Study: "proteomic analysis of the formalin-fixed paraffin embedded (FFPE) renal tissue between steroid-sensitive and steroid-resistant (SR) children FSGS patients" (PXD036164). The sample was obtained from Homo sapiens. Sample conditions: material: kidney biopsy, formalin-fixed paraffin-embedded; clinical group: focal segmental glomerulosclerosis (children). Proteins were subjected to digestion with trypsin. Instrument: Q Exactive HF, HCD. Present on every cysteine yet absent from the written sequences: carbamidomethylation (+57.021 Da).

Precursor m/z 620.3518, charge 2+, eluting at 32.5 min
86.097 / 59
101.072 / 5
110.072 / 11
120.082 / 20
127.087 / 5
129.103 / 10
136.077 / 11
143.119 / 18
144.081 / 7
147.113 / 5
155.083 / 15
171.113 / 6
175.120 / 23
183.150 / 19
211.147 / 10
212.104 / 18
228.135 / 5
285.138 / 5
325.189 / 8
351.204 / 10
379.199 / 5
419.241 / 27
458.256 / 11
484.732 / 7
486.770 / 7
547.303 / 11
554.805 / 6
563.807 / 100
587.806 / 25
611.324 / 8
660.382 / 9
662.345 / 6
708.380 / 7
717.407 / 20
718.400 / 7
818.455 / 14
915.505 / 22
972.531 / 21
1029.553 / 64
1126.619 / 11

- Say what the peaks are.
  y1 +R: 175.120
y3 +PF: 419.241
y4 +Q: 547.303
y5 +L: 660.382
y6 +G: 717.407
y7 +T: 818.455
y8 +P: 915.505
y8++: 458.256
y9 +G: 972.531
y9++: 486.770
y10 +G: 1029.553
y11 +P: 1126.619
y11++: 563.807
b2 +LP: 211.147
b4 +GG: 325.189
y11-H2O++: 554.805
a2: 183.150
int(PG-CO): 127.087
int(GL-CO): 143.119
int(PG): 155.083
int(GL): 171.113
int(PGG): 212.104
imm. L/I: 86.097
imm. Q: 101.072
imm. F: 120.082

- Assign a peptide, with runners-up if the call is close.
  LPGGPTGLQPFR
Estimated confidence: confident